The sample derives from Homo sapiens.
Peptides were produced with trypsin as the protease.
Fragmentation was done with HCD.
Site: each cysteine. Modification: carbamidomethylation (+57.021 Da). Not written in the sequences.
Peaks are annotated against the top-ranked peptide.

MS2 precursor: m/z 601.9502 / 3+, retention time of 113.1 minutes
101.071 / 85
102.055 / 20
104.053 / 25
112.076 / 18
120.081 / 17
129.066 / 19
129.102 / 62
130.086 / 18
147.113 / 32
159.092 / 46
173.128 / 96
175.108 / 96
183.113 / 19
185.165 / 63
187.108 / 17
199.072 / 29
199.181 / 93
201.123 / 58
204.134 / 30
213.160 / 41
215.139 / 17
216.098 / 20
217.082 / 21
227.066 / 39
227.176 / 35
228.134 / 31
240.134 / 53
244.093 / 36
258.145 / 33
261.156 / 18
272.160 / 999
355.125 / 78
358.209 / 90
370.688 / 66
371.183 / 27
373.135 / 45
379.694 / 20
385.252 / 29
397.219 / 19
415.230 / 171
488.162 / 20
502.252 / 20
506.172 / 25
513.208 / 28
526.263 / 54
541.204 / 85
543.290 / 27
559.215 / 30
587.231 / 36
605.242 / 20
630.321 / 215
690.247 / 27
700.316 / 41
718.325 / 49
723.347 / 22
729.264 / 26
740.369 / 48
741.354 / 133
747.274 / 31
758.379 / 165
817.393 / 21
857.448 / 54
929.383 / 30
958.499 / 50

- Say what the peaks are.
  101.071: immonium Q, 102.055: a1, 104.053: immonium M, 129.102: y1-H2O, 130.086: y1-NH3, 147.113: y1, 159.092: immonium W, 173.128: internal VT-CO, 183.113: internal VT-H2O, 187.108: y2-NH3, 201.123: internal VT, 204.134: y2, 216.098: internal QS, 217.082: a2, 227.066: b2-H2O, 228.134: internal VQ, 240.134: internal GVT-H2O, 244.093: internal DQ, 258.145: internal GVT, 261.156: y3, 355.125: b3-H2O, 358.209: y4, 370.688: y8-H2O++, 371.183: y8-NH3++, 373.135: b3, 379.694: y8++, 415.230: y5, 526.263: y6-NH3, 541.204: b4-H2O, 543.290: y6, 559.215: b4, 630.321: y7, 729.264: b6-H2O, 740.369: y8-H2O, 741.354: y8-NH3, 747.274: b6, 758.379: y8, 857.448: y9, 929.383: b8-H2O, 958.499: y10

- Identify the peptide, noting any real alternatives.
  1. EDQWMGVTVQSQGPGGK (0.99)